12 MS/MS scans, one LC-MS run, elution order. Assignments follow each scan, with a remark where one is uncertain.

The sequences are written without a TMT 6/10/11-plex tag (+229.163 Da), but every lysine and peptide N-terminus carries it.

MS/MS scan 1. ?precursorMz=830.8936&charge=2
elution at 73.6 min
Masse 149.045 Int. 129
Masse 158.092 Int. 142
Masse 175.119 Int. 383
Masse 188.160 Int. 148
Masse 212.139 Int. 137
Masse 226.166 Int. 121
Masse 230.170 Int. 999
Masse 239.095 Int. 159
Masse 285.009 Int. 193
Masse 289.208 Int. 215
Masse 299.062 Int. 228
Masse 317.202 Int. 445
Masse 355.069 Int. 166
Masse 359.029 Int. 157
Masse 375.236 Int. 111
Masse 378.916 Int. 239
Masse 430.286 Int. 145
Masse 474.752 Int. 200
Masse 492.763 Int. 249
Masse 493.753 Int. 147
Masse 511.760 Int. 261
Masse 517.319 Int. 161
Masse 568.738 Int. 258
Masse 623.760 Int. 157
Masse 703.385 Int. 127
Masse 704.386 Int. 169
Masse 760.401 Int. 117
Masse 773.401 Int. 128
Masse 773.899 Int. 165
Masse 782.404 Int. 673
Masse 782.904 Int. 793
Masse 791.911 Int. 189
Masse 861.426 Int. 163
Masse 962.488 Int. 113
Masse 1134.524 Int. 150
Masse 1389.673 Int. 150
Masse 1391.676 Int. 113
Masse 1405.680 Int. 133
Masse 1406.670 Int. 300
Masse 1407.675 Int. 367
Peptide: SLSGEGGS[Phospho]GTGSLSR
Probability correct: 45%
Could also be: SLSGEGGSGTGS[Phospho]LSR [30%]; SLSGEGGSGT[Phospho]GSLSR [20%]
The peaks do not settle the modification site.
Explained peaks (best match):
175.119: y1
375.236: y3
317.202: b1
430.286: b2
517.319: b3
703.385: b5
760.401: b6
158.092: y1-NH3
289.208: a1
230.170: tag ion

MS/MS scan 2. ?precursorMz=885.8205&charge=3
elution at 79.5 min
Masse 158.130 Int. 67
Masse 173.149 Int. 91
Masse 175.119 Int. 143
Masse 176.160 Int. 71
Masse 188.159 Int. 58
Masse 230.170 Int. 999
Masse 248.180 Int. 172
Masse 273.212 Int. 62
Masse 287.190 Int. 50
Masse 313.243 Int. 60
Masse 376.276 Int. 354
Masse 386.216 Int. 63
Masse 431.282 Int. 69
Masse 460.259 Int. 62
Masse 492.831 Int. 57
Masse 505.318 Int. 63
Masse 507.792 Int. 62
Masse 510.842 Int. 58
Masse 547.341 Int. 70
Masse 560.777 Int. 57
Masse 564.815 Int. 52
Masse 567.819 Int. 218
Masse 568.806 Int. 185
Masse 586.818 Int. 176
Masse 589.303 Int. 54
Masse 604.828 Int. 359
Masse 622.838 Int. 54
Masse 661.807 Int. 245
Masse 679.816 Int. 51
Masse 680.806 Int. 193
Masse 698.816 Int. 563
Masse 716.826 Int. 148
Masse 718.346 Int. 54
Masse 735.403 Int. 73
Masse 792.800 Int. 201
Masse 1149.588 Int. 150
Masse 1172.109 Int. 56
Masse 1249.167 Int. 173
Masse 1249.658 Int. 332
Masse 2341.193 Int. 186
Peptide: TEEETKEEEKTEEK
Probability correct: 90%
Modifications: only the fixed ones
Bond coverage: 6 of 13
Explained peaks:
376.276: y1
505.318: y2
735.403: y4
460.259: b2
589.303: b3
718.346: b4
230.170: tag ion

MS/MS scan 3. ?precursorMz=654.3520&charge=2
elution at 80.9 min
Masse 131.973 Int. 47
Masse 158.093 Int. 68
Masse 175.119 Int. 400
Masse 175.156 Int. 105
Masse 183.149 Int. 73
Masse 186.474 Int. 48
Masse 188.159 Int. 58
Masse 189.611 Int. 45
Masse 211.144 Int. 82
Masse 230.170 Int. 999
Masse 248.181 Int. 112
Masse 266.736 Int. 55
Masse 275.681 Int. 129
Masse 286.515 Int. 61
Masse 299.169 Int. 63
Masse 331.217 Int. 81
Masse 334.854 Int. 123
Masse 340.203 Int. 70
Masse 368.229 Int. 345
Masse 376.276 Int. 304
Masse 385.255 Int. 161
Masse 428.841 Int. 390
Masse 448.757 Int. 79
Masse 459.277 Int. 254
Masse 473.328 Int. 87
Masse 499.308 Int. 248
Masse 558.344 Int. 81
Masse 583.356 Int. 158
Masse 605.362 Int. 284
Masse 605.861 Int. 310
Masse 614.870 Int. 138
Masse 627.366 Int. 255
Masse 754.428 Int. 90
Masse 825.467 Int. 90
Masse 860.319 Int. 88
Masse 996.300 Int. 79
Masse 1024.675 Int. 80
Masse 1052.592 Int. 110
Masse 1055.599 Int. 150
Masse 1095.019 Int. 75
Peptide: TQVS[Phospho]PTPIR
Probability correct: 99%
Modifications: phosphorylation on S4
Bond coverage: 6 of 8
Explained peaks:
175.119: y1
385.255: y3
583.356: y5
331.217: b1
459.277: b2
558.344: b3
158.093: y1-NH3
368.229: y3-NH3
627.366: b4-H3PO4
825.467: b6-H3PO4
605.362: precursor-H3PO4^2+
230.170: tag ion
605.861: precursor-H3PO4^2+ 13C

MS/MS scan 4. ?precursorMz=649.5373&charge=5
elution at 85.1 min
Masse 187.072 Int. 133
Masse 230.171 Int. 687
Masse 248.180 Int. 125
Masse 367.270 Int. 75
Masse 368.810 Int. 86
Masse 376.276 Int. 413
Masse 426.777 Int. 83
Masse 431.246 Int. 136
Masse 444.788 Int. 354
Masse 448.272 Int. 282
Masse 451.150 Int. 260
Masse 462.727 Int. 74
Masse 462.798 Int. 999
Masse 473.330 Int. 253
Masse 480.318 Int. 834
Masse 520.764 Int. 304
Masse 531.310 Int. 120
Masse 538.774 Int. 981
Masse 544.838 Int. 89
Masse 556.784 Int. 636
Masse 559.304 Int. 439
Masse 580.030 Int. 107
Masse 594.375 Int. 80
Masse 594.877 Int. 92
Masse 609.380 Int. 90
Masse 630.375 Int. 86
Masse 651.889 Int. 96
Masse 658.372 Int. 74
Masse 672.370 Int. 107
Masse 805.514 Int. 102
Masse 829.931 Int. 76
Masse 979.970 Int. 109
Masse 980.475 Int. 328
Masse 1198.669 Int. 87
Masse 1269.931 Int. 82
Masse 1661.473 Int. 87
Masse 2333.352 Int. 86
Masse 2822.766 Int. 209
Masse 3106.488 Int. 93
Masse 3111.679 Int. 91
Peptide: SNQVEEKS[Phospho]EGEGEDVEPEKK
Probability correct: 90%
Modifications: phosphorylation on S8
Bond coverage: 9 of 19
Explained peaks:
376.276: y1
367.270: y2^2+
480.318: y4^2+
544.838: y5^2+
594.375: y6^2+
651.889: y7^2+
431.246: b2
559.304: b3
658.372: b4
979.970: b14-H3PO4^2+
531.310: a3
630.375: a4
230.171: tag ion
594.877: y6^2+ 13C

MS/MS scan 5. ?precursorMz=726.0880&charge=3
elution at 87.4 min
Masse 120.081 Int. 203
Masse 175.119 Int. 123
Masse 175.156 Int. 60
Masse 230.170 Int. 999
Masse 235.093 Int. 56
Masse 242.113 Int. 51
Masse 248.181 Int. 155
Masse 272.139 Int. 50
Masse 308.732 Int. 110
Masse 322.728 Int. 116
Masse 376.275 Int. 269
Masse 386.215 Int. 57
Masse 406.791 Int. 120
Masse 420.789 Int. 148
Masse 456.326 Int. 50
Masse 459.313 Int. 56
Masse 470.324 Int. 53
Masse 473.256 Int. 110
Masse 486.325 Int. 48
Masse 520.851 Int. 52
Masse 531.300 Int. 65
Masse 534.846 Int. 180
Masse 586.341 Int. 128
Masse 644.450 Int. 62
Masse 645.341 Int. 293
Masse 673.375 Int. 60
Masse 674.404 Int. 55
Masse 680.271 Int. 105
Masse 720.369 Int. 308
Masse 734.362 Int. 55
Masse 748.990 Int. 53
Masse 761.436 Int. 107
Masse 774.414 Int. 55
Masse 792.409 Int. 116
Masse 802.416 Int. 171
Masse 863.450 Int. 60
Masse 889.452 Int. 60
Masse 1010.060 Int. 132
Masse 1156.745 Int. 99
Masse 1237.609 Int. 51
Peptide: GKPVVEAKPSSSSSE
Probability correct: 90%
Modifications: only the fixed ones
Bond coverage: 6 of 14
Explained peaks:
235.093: y2
680.271: y7
1237.609: y10
644.450: b2
322.728: b2^2+
420.789: b4^2+
470.324: b5^2+
534.846: b6^2+
748.990: b8^2+
230.170: tag ion

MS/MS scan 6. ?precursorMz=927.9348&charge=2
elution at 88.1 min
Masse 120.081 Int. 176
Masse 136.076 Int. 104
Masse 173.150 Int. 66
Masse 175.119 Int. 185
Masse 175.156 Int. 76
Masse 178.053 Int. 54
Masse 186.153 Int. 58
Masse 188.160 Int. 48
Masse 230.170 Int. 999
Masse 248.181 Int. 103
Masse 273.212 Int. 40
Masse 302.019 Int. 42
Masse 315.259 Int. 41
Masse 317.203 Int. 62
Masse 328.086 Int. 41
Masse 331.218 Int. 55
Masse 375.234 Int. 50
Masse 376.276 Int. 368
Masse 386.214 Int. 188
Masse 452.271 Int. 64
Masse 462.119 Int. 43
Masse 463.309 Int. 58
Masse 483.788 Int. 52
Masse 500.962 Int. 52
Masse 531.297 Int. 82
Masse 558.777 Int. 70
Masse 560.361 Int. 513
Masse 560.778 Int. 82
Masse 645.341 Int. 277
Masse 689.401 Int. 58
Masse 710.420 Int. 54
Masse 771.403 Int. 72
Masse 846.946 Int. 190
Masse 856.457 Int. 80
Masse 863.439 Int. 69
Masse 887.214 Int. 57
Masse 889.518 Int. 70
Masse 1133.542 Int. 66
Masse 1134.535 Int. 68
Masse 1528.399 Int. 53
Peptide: SY[Phospho]GSM[Oxidation]DSLEPSK
Probability correct: 65%
Could also be: SYGS[Phospho]M[Oxidation]DSLEPSK [35%]
The peaks do not settle the modification site.
Explained peaks (best match):
376.276: y1
463.309: y2
560.361: y3
689.401: y4
889.518: y6
317.203: b1
136.076: imm. Y
230.170: tag ion

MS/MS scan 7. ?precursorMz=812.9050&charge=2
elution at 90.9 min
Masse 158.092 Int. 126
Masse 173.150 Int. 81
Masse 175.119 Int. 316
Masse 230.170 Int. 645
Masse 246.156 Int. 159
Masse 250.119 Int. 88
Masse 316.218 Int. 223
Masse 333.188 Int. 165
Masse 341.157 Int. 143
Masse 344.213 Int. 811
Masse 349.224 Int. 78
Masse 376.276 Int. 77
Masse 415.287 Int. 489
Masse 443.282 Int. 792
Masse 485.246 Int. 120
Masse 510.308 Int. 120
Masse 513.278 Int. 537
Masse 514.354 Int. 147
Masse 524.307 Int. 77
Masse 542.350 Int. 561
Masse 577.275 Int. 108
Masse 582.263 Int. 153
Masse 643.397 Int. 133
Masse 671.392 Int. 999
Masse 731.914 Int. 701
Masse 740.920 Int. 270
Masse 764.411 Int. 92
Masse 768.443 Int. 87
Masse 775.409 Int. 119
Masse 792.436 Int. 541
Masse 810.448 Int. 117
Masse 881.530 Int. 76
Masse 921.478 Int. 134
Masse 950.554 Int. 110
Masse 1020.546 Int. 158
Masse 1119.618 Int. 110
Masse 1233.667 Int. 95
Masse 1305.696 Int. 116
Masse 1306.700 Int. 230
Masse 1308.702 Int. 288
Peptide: NVVEPIS[Phospho]PM[Oxidation]SAR
Probability correct: 99%
Modifications: phosphorylation on S7 and oxidation on M9
Bond coverage: 10 of 11
Explained peaks:
175.119: y1
246.156: y2
333.188: y3
577.275: y5
344.213: b1
443.282: b2
542.350: b3
671.392: b4
768.443: b5
881.530: b6
158.092: y1-NH3
513.278: y5-CH4SO
950.554: b7-H3PO4
316.218: a1
415.287: a2
514.354: a3
643.397: a4
230.170: tag ion

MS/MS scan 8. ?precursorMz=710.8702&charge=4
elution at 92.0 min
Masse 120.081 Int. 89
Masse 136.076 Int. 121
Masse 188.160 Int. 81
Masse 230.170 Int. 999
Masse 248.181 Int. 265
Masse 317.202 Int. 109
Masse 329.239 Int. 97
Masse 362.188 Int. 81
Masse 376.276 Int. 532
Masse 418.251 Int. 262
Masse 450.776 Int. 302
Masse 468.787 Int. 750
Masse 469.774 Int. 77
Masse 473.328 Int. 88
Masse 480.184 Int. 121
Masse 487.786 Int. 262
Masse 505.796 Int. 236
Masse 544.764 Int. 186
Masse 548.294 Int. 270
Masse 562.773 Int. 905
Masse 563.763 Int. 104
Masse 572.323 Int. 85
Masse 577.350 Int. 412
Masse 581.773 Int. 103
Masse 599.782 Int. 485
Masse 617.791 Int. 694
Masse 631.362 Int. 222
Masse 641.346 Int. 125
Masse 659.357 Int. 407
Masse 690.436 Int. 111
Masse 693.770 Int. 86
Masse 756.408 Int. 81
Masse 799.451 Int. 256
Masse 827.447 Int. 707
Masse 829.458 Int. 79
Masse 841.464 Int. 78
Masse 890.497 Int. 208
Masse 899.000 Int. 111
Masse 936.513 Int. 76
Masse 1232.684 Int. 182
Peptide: STPGSPAHPPGARS[Phospho]PPPSYLSNK
Probability correct: 60%
Could also be: STPGSPAHPPGARSPPPS[Phospho]YLSNK [20%]; STPGSPAHPPGARSPPPSY[Phospho]LSNK [5%]
The peaks do not settle the modification site.
Explained peaks (best match):
376.276: y1
577.350: y3
690.436: y4
317.202: b1
418.251: b2
572.323: b4
659.357: b5
756.408: b6
827.447: b7
841.464: y14-H3PO4^2+
641.346: b5-H2O
631.362: a5
799.451: a7
136.076: imm. Y
230.170: tag ion

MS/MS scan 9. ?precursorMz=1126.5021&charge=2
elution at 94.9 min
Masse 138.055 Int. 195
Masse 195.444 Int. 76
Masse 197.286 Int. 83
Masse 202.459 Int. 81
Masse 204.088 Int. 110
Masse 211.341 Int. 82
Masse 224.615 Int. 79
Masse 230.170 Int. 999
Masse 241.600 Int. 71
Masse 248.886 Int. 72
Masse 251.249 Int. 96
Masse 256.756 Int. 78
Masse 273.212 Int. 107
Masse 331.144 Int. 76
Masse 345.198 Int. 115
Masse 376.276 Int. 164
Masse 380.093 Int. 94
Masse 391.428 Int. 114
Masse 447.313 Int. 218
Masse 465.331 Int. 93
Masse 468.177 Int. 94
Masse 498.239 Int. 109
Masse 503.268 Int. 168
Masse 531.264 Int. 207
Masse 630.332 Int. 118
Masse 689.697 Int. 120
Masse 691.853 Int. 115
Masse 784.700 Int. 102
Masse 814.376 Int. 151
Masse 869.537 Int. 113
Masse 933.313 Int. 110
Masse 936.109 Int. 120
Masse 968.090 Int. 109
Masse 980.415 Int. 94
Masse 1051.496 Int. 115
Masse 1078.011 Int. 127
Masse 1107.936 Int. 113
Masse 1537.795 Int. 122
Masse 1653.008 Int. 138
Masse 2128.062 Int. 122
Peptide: DGEVS[Phospho]DVEEDEYEAK
Probability correct: 70%
Could also be: DGEVSDVEEDEY[Phospho]EAK [15%]
The peaks do not settle the modification site.
Explained peaks (best match):
376.276: y1
447.313: y2
345.198: b1
531.264: b3
630.332: b4
814.376: b6-H3PO4
503.268: a3
230.170: tag ion

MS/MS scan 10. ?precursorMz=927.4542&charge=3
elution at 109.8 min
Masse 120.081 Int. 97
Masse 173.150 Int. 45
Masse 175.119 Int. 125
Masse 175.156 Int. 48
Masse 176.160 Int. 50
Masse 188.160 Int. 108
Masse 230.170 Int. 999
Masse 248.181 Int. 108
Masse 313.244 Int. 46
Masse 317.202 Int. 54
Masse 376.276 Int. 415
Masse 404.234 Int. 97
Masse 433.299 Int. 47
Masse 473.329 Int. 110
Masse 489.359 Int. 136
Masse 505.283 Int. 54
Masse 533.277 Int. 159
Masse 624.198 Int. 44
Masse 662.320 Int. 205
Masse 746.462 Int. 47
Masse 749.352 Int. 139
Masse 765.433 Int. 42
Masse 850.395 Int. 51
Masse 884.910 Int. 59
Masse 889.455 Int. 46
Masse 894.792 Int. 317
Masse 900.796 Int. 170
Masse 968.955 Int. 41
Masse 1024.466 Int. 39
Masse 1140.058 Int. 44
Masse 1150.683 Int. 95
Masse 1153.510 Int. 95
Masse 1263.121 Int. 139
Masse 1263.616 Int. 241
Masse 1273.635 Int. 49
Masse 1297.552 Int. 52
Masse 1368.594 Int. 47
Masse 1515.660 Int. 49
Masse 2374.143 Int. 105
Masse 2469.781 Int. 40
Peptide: SSEESTSSESGAFPRVS[Phospho]QELK
Probability correct: 99%
Modifications: phosphorylation on S17
Bond coverage: 15 of 20
Explained peaks:
376.276: y1
489.359: y2
746.462: y4
317.202: b1
404.234: b2
533.277: b3
662.320: b4
749.352: b5
850.395: b6
1024.466: b8
1153.510: b9
1297.552: b11
1368.594: b12
1515.660: b13
884.910: b15^2+
765.433: y12-H3PO4^2+
968.955: b17-H3PO4^2+
505.283: a3
894.792: precursor-H3PO4^3+
120.081: imm. F
230.170: tag ion

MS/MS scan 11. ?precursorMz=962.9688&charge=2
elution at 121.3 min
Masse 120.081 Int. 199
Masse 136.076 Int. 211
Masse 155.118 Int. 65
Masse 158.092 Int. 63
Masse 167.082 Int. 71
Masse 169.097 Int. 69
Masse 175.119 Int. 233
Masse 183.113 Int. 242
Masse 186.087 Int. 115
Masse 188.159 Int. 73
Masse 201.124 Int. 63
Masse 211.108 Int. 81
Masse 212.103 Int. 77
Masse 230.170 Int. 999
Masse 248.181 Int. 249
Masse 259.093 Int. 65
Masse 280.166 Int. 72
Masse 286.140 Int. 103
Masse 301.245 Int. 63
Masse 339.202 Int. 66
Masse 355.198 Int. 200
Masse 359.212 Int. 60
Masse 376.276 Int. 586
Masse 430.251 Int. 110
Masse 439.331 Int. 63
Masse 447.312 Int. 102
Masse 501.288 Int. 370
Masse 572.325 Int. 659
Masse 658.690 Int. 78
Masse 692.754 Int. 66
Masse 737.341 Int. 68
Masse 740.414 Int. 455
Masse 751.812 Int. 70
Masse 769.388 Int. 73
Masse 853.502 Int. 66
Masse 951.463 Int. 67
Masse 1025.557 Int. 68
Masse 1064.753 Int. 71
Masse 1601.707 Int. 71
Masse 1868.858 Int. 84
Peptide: EAAAPAIGDT[Phospho]AQFPSLG
Probability correct: 60%
Could also be: EAAAPAIGDTAQFPS[Phospho]LG [30%]
The peaks do not settle the modification site.
Explained peaks (best match):
359.212: b1
430.251: b2
501.288: b3
572.325: b4
740.414: b6
853.502: b7
1025.557: b9
355.198: y4-H2O
286.140: IGD internal
339.202: PAIG internal
120.081: imm. F
230.170: tag ion

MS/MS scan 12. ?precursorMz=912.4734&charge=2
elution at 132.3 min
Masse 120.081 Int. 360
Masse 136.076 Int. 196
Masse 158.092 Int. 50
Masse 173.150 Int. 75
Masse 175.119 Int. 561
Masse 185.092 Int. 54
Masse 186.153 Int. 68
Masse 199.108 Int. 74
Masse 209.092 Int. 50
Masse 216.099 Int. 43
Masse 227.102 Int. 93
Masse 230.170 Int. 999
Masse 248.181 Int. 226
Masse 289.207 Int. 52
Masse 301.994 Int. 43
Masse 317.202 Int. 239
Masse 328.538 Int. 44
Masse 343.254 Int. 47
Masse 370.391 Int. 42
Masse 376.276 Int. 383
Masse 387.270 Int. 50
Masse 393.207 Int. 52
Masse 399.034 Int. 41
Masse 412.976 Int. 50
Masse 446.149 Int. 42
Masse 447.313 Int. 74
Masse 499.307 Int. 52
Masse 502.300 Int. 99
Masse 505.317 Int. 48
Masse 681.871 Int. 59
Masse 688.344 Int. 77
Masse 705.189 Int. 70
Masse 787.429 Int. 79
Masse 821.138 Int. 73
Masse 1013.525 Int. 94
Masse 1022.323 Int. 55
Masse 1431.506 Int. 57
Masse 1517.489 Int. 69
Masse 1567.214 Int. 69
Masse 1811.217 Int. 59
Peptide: SIS[Phospho]ITPEIGDDIVR
Probability correct: 50%
Could also be: SISIT[Phospho]PEIGDDIVR [45%]
The peaks do not settle the modification site.
Explained peaks (best match):
175.119: y1
387.270: y3
502.300: y4
787.429: y7
1013.525: y9
317.202: b1
158.092: y1-NH3
499.307: b3-H3PO4
289.207: a1
230.170: tag ion

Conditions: Source organism: Arabidopsis thaliana. Thylakoid membrane proteins digested, TMT 6-plex labelled, mid-pH RPLC fractionated (24 concatenated fractions, 12 combined for Fe3+-NTA IMAC phosphopeptide enrichment); nanoLC (100 cm C18, 240 min gradient) Q Exactive HCD data-dependent acquisition. Recorded for this sample: material: leaf thylakoid membrane; extract: phosphopeptides (Fe3+-NTA IMAC enrichment); fraction: 03. Cleaved with trypsin. Instrument: Q Exactive.